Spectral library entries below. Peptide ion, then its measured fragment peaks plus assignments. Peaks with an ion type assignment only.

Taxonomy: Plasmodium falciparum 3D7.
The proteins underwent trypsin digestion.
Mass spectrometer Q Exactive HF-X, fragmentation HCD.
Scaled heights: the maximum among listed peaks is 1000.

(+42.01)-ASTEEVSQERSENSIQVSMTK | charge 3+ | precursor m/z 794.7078
171.08;181 "internal ST-H2O"
183.08;110 "b2-H2O"
189.09;108 "internal ST"
248.16;395 "y2"
284.12;713 "b3-H2O"
297.16;378 "internal VSQ-H2O"
302.14;158 "b3"
315.17;296 "internal VSQ"
379.20;146 "y3"
413.17;490 "b4-H2O"
431.18;278 "b4"
447.17;177 "internal STEE"
466.23;528 "y4"
542.21;118 "b5-H2O"
560.22;345 "b5"
565.31;265 "y5"
676.34;108 "y6-NH3"
690.36;112 "y12 2+"
693.36;299 "y6"
754.88;150 "y13 2+"
755.38;170 "y13 2+ isotope"
818.90;182 "y14 2+"
853.91;166 "y15-NH3 2+"
862.42;1000 "y15 2+"
911.95;661 "y16 2+"
976.48;793 "y17 2+"
1007.52;188 "y9"
1032.49;208 "y18-NH3 2+"
1041.00;539 "y18 2+"
1159.52;92 "b10"
1223.59;82 "y11"
1576.69;66 "b14"
Reliability: firm

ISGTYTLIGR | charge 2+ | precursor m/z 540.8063
86.10;1000 "imm(L/I)"
173.13;204 "a2"
175.12;135 "y1"
199.18;132 "internal LI-CO"
201.12;137 "b2"
227.18;88 "internal LI"
232.14;68 "y2"
345.22;47 "y3"
403.23;27 "y7-H2O 2+"
432.24;21 "y8-NH3 2+"
458.31;56 "y4"
559.36;127 "y5"
722.42;132 "y6"
823.47;50 "y7"
949.50;46 "y9-H2O"
967.52;266 "y9"
Reliability: firm

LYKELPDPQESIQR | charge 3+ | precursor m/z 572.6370
136.08;557 "imm(Y)"
420.72;268 "y7-NH3 2+"
429.23;545 "y7 2+"
503.29;625 "y4"
534.29;345 "b4"
632.34;1000 "y5"
647.38;432 "b5"
743.37;259 "y6-NH3"
760.40;387 "y6"
857.45;601 "y7"
859.46;349 "b7"
1069.53;108 "y9"
Reliability: firm

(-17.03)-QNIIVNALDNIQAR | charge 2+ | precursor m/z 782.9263
175.12;145 "y1"
246.16;97 "y2"
285.16;89 "internal VNA"
311.17;534 "a3"
327.21;132 "internal IVN"
339.17;874 "b3"
374.22;185 "y3"
424.26;393 "a4"
452.25;692 "b4"
601.34;283 "y5"
716.37;260 "y6"
736.40;167 "b7"
829.45;289 "y7"
900.48;325 "y8"
1014.53;1000 "y9"
1113.61;622 "y10"
Reliability: firm